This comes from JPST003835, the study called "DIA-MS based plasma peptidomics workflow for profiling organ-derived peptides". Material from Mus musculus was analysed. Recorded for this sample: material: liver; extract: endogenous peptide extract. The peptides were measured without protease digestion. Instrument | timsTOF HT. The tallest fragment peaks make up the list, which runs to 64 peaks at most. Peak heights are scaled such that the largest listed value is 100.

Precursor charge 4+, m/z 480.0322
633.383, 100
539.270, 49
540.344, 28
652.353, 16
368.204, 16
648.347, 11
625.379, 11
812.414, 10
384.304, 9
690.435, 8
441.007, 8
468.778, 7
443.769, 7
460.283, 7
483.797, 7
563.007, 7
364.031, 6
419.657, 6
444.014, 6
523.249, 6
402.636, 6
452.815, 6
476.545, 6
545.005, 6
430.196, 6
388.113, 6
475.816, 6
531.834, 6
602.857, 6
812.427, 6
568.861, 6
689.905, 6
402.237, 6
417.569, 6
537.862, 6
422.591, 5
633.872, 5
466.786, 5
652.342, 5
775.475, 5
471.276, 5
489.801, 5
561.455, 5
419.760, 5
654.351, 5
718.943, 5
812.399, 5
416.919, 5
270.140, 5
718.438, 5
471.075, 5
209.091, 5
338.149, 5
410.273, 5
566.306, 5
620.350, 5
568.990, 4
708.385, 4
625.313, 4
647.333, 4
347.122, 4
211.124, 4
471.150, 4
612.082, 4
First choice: RPNNGIWIKLKRRHE [almost certain, 99%]
Intensity explained: 49%
Bonds covered: 9 of 14
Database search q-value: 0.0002
Neutral mass: 1916.100 Da
Fragment matches: b5 2+ = 270.140, b3 = 368.204, y6 2+ = 419.760, y9 3+ = 422.591, y14 4+ = 441.007, y10 3+ = 460.283, y7 2+ = 483.797, y8-NH3 2+ = 531.834, b5 = 539.270, y8 2+ = 540.344, b13 3+ = 545.005, y9 2+ = 633.383, b6 = 652.353, y5-NH3 = 708.385, y11 2+ = 718.438, y11 2+ 13C = 718.943